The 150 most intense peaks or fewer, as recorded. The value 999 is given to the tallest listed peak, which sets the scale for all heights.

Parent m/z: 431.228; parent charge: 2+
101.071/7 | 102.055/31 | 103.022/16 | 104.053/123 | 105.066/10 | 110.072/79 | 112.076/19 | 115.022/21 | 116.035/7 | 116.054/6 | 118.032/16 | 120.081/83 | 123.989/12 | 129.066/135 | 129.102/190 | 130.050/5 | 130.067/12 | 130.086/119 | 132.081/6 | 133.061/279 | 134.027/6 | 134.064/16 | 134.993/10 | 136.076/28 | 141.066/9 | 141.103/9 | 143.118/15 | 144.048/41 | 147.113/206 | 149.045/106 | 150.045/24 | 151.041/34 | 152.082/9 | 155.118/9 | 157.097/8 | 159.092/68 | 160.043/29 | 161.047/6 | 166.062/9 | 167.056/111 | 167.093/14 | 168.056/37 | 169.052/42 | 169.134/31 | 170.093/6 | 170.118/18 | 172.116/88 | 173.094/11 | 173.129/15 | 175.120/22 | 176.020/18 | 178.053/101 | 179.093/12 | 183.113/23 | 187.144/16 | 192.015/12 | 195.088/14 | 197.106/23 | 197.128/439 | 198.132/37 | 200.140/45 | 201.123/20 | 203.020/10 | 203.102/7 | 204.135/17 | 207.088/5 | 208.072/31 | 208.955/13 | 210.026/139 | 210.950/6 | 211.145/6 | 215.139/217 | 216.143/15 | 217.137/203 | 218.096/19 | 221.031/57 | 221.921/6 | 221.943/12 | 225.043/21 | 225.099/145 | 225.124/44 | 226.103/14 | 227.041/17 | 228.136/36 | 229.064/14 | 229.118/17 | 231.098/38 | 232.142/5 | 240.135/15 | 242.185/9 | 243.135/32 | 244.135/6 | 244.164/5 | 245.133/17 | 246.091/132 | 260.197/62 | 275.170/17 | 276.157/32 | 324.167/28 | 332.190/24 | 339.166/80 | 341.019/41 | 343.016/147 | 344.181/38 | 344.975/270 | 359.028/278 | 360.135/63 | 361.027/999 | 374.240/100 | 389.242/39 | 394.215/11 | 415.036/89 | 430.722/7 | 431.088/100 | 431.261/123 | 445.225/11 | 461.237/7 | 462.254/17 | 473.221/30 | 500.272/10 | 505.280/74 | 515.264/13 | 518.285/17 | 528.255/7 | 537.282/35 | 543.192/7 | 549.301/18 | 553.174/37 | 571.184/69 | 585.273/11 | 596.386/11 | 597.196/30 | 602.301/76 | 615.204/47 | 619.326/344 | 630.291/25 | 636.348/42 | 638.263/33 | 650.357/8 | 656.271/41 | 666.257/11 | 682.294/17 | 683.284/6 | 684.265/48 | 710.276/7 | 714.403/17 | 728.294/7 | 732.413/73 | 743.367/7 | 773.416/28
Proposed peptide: EINMNIK
Conf.: very strong
Runners-up: nothing close
Mods: none
Formula: C36H64N10O12S
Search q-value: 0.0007
Measured neutral mass: 860.441 Da
Residues the ladder does not order: none
Fragment assignments:
102.06 a1
104.05 M immonium
129.10 y1-18
130.09 y1-17
147.11 y1
215.14 a2
216.14 a2 isotope
225.12 b2-18
242.19 y2-18
243.14 b2
260.20 y2
339.17 b3-18
360.14 NMN internal
374.24 y3
473.22 INMN internal
505.28 y4
602.30 y5-17
619.33 y5
732.41 y6

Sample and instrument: The sample was digested using trypsin. The data come from Orbitrap Fusion. Fragment m/z values are singly charged equivalents where a charge could be assigned, and as recorded otherwise.